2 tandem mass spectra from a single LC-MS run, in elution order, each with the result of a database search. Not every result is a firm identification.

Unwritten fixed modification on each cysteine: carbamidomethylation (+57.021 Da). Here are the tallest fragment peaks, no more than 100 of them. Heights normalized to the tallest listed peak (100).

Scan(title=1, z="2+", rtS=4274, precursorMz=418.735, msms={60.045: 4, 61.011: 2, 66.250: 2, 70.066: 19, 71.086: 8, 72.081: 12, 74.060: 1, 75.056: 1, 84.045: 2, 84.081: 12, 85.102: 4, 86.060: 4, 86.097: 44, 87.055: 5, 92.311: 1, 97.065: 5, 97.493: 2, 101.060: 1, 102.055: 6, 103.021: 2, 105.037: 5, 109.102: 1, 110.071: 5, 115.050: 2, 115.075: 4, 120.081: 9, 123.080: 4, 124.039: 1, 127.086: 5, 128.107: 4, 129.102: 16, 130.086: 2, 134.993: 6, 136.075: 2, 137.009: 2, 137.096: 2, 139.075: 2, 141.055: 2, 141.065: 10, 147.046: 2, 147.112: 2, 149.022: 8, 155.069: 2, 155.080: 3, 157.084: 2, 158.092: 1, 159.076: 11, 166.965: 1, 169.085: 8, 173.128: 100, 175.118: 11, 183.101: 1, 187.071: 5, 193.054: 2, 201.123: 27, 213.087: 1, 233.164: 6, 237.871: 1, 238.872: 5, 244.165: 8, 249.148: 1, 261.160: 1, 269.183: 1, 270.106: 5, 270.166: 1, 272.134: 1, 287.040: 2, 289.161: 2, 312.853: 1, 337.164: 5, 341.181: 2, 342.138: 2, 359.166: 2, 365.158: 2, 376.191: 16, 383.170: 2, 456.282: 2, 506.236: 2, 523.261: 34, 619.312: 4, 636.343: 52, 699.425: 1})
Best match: SILFSNR - fairly confident
Molecular formula: C37H61N11O11 | Theoretical neutral mass: 835.4552 Da | Matched intensity: 56%
Identified fragments: 60.045 a1 | 86.097 immonium L/I | 87.055 immonium N | 120.081 immonium F | 158.092 y1-NH3 | 173.128 a2 | 175.118 y1 | 201.123 b2 | 233.164 int. LF-CO | 261.160 int. LF | 272.134 y2-NH3 | 289.161 y2 | 359.166 y3-NH3 | 376.191 y3 | 506.236 y4-NH3 | 523.261 y4 | 619.312 y5-NH3 | 636.343 y5

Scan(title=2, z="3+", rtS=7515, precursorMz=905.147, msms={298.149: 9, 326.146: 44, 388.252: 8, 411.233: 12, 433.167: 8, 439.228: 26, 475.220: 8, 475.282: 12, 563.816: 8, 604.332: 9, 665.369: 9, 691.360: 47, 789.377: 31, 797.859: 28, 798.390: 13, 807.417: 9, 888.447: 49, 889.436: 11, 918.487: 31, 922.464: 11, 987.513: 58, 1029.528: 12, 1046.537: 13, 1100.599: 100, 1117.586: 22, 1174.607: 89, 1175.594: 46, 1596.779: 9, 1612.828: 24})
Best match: unassigned

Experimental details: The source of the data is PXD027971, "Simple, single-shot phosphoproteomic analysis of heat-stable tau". Species in the dataset: Macaca mulatta and Rattus norvegicus. Sample conditions: material: dorsolateral prefrontal cortex; time: 7 years of age; age group: young; extract: heat-stable fraction, total lysate (unenriched). Proteins were digested with trypsin. Which instrument? Q Exactive.